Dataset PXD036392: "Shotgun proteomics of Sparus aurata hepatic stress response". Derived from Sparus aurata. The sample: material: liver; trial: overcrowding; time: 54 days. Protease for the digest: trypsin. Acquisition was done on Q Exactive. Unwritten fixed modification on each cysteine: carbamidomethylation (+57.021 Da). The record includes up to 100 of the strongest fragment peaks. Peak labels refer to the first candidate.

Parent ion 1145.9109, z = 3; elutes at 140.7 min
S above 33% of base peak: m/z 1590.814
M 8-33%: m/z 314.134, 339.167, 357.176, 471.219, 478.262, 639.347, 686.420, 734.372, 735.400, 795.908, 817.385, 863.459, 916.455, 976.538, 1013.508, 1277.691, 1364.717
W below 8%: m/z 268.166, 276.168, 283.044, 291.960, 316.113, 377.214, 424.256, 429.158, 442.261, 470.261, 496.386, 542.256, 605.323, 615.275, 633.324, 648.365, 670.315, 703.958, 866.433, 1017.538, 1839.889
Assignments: 276.168 = y2 | 314.134 = int PES | 339.167 = b3-H2O | 357.176 = b3 | 377.214 = y3 | 470.261 = b4 | 471.219 = int PSSAQ | 478.262 = y4 | 542.256 = int PSSAQA | 615.275 = int PESPGF | 633.324 = b5 | 639.347 = y12++ | 648.365 = y6 | 734.372 = b6 | 735.400 = y7 | 795.908 = y15++ | 863.459 = y8 | 976.538 = y9 | 1277.691 = y12 | 1364.717 = y13 | 1590.814 = y15
Likeliest peptide: ELNIYTPVPSSAQAQFVPESPGFIQSGITTTR
Assignment confidence: high
Mods: none | Chemical formula: C154H239N39O50 | Calculated mass: 3434.7358 Da | Matched intensity: 72% | Backbone bonds with an ion: 14 of 31 | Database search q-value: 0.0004